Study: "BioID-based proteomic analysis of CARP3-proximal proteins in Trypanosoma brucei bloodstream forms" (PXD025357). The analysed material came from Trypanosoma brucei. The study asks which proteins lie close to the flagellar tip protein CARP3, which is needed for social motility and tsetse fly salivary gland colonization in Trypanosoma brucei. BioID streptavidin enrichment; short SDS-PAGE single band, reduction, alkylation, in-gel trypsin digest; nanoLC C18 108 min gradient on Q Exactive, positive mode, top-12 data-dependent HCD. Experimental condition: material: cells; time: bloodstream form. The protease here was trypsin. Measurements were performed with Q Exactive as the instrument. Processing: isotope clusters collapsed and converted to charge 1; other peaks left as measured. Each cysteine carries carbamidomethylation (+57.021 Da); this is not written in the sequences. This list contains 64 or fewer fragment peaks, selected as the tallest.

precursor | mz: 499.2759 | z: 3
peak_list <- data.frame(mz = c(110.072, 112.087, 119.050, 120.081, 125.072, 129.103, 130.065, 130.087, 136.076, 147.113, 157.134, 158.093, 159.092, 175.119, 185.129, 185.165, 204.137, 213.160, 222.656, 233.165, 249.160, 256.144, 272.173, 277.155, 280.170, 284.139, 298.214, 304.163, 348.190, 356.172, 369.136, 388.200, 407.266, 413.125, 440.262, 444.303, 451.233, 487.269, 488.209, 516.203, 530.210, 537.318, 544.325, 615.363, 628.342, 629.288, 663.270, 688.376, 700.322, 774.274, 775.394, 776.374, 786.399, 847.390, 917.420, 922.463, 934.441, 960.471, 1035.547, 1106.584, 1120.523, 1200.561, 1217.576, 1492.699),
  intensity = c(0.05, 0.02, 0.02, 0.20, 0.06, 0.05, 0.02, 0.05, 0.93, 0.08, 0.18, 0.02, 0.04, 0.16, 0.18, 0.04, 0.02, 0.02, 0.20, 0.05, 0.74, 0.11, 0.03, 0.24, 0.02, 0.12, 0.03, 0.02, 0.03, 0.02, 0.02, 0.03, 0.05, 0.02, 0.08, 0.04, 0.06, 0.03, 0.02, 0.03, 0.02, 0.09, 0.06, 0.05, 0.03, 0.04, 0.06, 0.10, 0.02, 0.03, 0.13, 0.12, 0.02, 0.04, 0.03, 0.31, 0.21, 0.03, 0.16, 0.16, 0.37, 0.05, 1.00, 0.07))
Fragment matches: H immonium (110.072), F immonium (120.081), y1-H2O (129.103), y1-NH3 (130.087), Y immonium (136.076), y1 (147.113), internal-IA-CO (157.134), internal-IA (185.129), y3(2+) (204.137), a2 (249.160), b2 (277.155), internal-IAL (298.214), internal-YIA (348.190), internal-AHF (356.172), internal-CAH (369.136), y6(2+) (388.200), y3 (407.266), internal-FCAH (516.203), y4 (544.325), y5 (615.363), y6 (775.394), y7 (922.463), y8 (1035.547), y9 (1106.584)
Putative peptide: LYIALFCAHFIK
Confidence: almost certain
Modifications: only the fixed ones
Monoisotopic mass: 1494.8057 Da
Precursor error: +0.1 ppm
Share of listed intensity explained: 52%
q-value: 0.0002
Taxon: Trypanosoma brucei
Precursor neutral mass: 1494.806 Da
Order not shown by the fragments: L1-Y2, F10-I11